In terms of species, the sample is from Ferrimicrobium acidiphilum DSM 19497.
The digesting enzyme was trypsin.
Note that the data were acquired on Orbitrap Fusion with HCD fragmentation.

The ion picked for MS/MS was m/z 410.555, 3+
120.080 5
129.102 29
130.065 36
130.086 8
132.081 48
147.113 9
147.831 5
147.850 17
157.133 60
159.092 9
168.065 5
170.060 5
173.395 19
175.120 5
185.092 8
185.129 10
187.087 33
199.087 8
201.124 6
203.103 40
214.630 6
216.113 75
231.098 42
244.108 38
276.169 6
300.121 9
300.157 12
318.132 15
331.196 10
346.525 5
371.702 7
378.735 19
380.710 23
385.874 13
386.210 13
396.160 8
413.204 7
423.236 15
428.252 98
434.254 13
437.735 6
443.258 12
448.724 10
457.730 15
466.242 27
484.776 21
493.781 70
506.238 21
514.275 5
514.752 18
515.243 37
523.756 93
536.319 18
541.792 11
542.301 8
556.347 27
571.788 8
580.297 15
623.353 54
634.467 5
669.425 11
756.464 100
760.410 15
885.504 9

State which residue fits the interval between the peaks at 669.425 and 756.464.
gap=87.039; residue=serine (S); residue mass=87.032

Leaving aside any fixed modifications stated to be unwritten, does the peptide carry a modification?
No, nothing to report.

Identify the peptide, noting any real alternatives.
GWTESLKPPSK
P(correct): 99%

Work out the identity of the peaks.
y7: 756.464
y4: 428.252
a2: 216.113
y9²⁺: 493.781
b2: 244.108
y1-H2O: 129.102
y5: 556.347
y9-H2O²⁺: 484.776
y7²⁺: 378.735
internal TES: 318.132
y8-H2O²⁺: 434.254
y8²⁺: 443.258
y6: 669.425
y3: 331.196
y1: 147.113
internal TES-H2O: 300.121
imm. W: 159.092
y8: 885.504
y1-NH3: 130.086
y4²⁺: 214.630

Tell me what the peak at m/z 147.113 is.
It is y1 at m/z 147.113: the last residue (K), charge 1+.

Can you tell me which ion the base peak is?
The peak at m/z 756.464 comes from y7, that is, the last 7 residues (SLKPPSK), charge 1+.